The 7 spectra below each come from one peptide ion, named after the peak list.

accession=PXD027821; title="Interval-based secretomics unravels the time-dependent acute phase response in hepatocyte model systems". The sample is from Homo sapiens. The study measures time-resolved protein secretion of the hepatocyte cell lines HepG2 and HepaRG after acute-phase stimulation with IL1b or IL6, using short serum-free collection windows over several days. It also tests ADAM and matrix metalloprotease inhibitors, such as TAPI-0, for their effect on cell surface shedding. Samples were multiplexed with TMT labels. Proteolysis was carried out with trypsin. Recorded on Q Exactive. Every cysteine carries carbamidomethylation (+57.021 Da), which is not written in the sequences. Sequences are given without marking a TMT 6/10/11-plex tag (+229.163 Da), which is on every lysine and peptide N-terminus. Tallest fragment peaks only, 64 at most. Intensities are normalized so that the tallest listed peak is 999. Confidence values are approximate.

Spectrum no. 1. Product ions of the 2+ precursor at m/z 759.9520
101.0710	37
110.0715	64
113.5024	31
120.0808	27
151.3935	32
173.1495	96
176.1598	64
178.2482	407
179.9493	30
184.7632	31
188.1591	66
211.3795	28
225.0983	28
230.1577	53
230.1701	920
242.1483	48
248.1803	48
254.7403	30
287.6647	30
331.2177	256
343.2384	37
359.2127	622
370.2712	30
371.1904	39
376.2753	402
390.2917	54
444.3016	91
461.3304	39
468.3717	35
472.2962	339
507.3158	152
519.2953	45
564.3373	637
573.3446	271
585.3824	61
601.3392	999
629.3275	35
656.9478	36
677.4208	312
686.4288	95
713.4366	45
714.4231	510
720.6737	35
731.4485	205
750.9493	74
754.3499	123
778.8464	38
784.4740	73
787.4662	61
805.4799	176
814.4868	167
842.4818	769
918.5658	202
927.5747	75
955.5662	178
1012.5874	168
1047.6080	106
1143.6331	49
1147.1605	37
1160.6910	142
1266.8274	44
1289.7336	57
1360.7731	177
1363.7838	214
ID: ELELQIGMK (high)
Calculated monoisotopic mass: 1517.8893 Da
Precursor mass error: +0.1 ppm
Bonds covered: 8 of 8
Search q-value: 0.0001
Order taken from the database: none
Fragment annotation: [(101.0710, "Imm-Q"), (230.1701, "tag ion"), (242.1483, "int. LQ"), (331.2177, "a1"), (359.2127, "b1"), (371.1904, "int. ELQ"), (376.2753, "y1"), (444.3016, "a2"), (472.2962, "b2"), (507.3158, "y2"), (564.3373, "y3"), (573.3446, "a3"), (601.3392, "b3"), (677.4208, "y4"), (686.4288, "a4"), (714.4231, "b4"), (750.9493, "precursor-H2O^2"), (805.4799, "y5"), (814.4868, "a5"), (842.4818, "b5"), (918.5658, "y6"), (927.5747, "a6"), (955.5662, "b6"), (1012.5874, "b7"), (1047.6080, "y7"), (1143.6331, "b8"), (1160.6910, "y8")]

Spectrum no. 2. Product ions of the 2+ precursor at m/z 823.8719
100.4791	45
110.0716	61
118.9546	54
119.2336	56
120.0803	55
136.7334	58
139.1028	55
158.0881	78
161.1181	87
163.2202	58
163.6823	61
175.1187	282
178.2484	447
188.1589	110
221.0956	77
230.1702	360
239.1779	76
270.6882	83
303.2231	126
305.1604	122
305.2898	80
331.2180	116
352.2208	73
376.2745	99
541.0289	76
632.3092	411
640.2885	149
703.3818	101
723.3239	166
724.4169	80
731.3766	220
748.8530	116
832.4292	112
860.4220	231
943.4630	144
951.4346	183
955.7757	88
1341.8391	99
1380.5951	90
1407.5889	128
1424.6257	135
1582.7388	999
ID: TGEDVEM[Oxidation]ACSFR (high)
Calculated monoisotopic mass: 1645.7279 Da
Precursor mass error: +0.8 ppm
Bonds covered: 6 of 11
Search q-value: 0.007
Order taken from the database: G2-D4, A8-F11
Fragment annotation: [(120.0803, "Imm-F"), (175.1187, "y1"), (230.1702, "tag ion"), (303.2231, "a1"), (305.1604, "y2-NH3"), (331.2180, "b1"), (632.3092, "b4"), (640.2885, "y5"), (703.3818, "a5"), (723.3239, "y6-CH4SO"), (731.3766, "b5"), (832.4292, "a6"), (860.4220, "b6"), (943.4630, "b7-CH4SO"), (951.4346, "y8-CH4SO")]

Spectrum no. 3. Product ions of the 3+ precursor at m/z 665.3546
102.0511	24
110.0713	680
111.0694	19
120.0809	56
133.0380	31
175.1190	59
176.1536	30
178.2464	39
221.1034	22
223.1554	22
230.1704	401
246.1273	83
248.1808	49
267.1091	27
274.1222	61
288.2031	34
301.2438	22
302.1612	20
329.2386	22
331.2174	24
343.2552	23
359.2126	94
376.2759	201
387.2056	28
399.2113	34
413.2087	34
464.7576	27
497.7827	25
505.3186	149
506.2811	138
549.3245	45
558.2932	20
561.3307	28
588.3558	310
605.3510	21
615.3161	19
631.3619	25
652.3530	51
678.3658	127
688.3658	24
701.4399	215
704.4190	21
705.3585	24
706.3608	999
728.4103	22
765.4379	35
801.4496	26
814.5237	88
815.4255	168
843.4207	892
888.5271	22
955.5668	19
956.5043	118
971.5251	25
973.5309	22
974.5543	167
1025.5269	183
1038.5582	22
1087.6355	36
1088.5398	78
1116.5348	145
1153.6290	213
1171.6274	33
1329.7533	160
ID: EFAEHICLLM[Oxidation]EK (high)
Calculated monoisotopic mass: 1993.0419 Da
Precursor mass error: +0.1 ppm
Bonds covered: 10 of 11
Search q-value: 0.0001
Order taken from the database: A3-E4
Fragment annotation: [(110.0713, "Imm-H"), (120.0809, "Imm-F"), (230.1704, "tag ion"), (246.1273, "int. IC-CO"), (267.1091, "int. EH"), (274.1222, "int. IC"), (331.2174, "a1"), (359.2126, "b1"), (376.2759, "y1"), (387.2056, "int. ICL"), (413.2087, "b5-H2O^2"), (505.3186, "y2"), (506.2811, "b2"), (549.3245, "a3"), (588.3558, "y3-CH4SO"), (615.3161, "b8^2"), (652.3530, "y3"), (678.3658, "a4"), (701.4399, "y4-CH4SO"), (706.3608, "b4"), (765.4379, "y4"), (814.5237, "y5-CH4SO"), (815.4255, "a5"), (843.4207, "b5"), (956.5043, "b6"), (974.5543, "y6-CH4SO"), (1038.5582, "y6"), (1087.6355, "y7-CH4SO"), (1088.5398, "a7"), (1116.5348, "b7")]

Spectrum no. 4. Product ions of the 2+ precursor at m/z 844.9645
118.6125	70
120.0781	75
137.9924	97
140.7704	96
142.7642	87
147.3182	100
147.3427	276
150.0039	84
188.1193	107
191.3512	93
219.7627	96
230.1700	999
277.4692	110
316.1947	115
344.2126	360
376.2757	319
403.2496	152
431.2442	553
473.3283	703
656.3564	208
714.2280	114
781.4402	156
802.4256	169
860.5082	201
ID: NSPQSSPTSTPK (fairly high)
Calculated monoisotopic mass: 1687.9147 Da
Precursor mass error: -0.1 ppm
Bonds covered: 5 of 11
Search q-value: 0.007
Order taken from the database: P3-Q4, S5-T10
Fragment annotation: [(230.1700, "tag ion"), (344.2126, "b1"), (376.2757, "y1"), (403.2496, "a2"), (431.2442, "b2"), (473.3283, "y2"), (656.3564, "b4")]

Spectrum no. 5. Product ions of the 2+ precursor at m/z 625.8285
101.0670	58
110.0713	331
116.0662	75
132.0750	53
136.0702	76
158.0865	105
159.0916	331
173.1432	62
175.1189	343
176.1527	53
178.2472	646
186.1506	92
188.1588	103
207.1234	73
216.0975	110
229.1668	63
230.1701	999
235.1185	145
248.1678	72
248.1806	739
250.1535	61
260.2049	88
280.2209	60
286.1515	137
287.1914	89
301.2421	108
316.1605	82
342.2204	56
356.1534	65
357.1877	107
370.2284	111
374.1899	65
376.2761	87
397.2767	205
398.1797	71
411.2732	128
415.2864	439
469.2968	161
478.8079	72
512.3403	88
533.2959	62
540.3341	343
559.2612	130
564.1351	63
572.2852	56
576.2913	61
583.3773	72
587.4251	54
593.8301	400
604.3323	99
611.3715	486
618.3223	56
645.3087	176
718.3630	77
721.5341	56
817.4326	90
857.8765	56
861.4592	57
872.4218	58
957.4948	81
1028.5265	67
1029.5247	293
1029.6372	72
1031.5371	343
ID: GM[Oxidation]VAAWSQR (fairly high)
Calculated monoisotopic mass: 1249.6440 Da
Precursor mass error: -1.3 ppm
Bonds covered: 6 of 8
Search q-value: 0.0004
Order taken from the database: W6-Q8
Fragment annotation: [(159.0916, "Imm-W"), (175.1189, "y1"), (230.1701, "tag ion"), (286.1515, "y2-NH3"), (287.1914, "b1"), (370.2284, "b2-CH4SO"), (469.2968, "b3-CH4SO"), (533.2959, "b3"), (540.3341, "b4-CH4SO"), (559.2612, "y4-NH3"), (576.2913, "y4"), (593.8301, "precursor-CH4SO^2"), (604.3323, "b4"), (611.3715, "b5-CH4SO"), (718.3630, "y6"), (817.4326, "y7")]

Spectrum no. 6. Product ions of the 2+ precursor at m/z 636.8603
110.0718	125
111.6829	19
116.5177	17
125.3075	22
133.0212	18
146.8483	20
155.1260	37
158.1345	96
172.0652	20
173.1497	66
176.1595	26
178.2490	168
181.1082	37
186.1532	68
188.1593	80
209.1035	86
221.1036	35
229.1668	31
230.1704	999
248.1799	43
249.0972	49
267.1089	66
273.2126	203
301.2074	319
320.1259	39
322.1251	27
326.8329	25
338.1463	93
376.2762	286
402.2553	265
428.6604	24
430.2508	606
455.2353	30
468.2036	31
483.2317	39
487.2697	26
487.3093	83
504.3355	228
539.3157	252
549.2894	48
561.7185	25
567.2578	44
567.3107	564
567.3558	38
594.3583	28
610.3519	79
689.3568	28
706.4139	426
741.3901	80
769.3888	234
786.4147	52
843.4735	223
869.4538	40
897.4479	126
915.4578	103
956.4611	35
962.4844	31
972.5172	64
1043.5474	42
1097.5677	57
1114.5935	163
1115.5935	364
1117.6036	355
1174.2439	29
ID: AEHAMQK (high)
Calculated monoisotopic mass: 1271.7062 Da
Precursor mass error: -0.1 ppm
Bonds covered: 5 of 6
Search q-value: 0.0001
Order taken from the database: A4-M5
Fragment annotation: [(110.0718, "Imm-H"), (181.1082, "int. HA-CO"), (209.1035, "int. HA"), (230.1704, "tag ion"), (249.0972, "int. EH-H2O"), (267.1089, "int. EH"), (273.2126, "a1"), (301.2074, "b1"), (338.1463, "int. EHA"), (376.2762, "y1"), (402.2553, "a2"), (430.2508, "b2"), (468.2036, "int. HAMQ"), (487.3093, "y2-NH3"), (504.3355, "y2"), (539.3157, "a3"), (567.3107, "b3"), (706.4139, "y4"), (741.3901, "a5"), (769.3888, "b5"), (843.4735, "y5"), (869.4538, "a6"), (897.4479, "b6"), (972.5172, "y6")]

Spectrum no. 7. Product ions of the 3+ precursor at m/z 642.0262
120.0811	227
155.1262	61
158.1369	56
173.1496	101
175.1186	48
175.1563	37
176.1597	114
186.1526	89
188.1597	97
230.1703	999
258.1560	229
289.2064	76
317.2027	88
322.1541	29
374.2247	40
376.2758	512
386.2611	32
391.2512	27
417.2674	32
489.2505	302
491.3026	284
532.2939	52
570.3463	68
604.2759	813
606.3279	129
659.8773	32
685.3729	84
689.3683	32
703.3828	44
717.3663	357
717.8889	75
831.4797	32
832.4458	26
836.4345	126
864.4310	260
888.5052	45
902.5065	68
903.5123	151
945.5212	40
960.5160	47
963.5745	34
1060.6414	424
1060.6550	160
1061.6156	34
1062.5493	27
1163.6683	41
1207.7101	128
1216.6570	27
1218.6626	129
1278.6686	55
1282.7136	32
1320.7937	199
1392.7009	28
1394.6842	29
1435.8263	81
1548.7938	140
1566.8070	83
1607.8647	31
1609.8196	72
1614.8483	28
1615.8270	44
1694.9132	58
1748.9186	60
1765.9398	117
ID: SGDDLFPKDDK (high)
Calculated monoisotopic mass: 1923.0558 Da
Precursor mass error: +0.5 ppm
Bonds covered: 9 of 10
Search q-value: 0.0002
Order taken from the database: P7-K8
Fragment annotation: [(120.0811, "Imm-F"), (230.1703, "tag ion"), (289.2064, "a1"), (317.2027, "b1"), (374.2247, "b2"), (376.2758, "y1"), (489.2505, "b3"), (491.3026, "y2"), (570.3463, "int. PKD"), (604.2759, "b4"), (606.3279, "y3"), (659.8773, "b8^2"), (685.3729, "int. PKDD"), (689.3683, "a5"), (717.3663, "b5"), (836.4345, "a6"), (864.4310, "b6"), (1060.6414, "y5"), (1207.7101, "y6"), (1320.7937, "y7"), (1435.8263, "y8"), (1548.7938, "b10"), (1607.8647, "y10")]